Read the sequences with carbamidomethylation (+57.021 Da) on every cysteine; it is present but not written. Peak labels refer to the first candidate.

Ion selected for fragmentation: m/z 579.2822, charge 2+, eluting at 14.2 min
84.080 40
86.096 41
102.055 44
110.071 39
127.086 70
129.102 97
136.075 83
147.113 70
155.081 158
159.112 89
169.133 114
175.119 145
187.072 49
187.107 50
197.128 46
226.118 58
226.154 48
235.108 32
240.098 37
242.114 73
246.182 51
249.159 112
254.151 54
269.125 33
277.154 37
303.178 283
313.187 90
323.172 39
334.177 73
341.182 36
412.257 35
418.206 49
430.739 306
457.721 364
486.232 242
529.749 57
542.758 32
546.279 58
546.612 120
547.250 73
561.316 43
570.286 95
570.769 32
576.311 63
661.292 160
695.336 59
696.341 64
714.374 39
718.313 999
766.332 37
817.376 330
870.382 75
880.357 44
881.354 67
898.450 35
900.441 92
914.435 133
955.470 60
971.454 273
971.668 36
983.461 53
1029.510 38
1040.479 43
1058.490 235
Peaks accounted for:
175.119  y_1 +R
303.178  y_2 +Q
418.206  y_3 +D
547.250  y_4 +E
661.292  y_5 +N
718.313  y_6 +G
817.376  y_7 +V
914.435  y_8 +P
457.721  y_8²⁺
971.454  y_9 +G
486.232  y_9²⁺
1058.490  y_10 +S
529.749  y_10²⁺
187.107  b_2 +VS
341.182  b_4 +GP
1040.479  y_10-H2O
226.118  b_3-H2O
323.172  b_4-H2O
159.112  a_2
313.187  a_4
570.769  prec-NH3²⁺
127.086  internal GP-CO
155.081  internal GP
169.133  internal PV-CO
197.128  internal PV
242.114  internal SGP
254.151  internal GPV
102.055  immonium E
Sequence: VSGPVGNEDQR
Reliability: 99%
Modified residues: none
Calculated monoisotopic mass: 1156.5473 Da
Explained intensity: 65%
Bonds covered: 10 of 10
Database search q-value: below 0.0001
Protein's organism: Toxoplasma gondii
Observed mass: 1156.550 Da
Order not fixed by the main ion series: none

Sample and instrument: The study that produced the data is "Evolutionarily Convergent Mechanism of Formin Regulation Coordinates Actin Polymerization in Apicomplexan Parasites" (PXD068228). The sample under study is from Toxoplasma gondii ME49. The sample: strain: ME49; extract: in-gel tryptic digest. The peptides result from digestion with trypsin. MS used: Orbitrap Eclipse.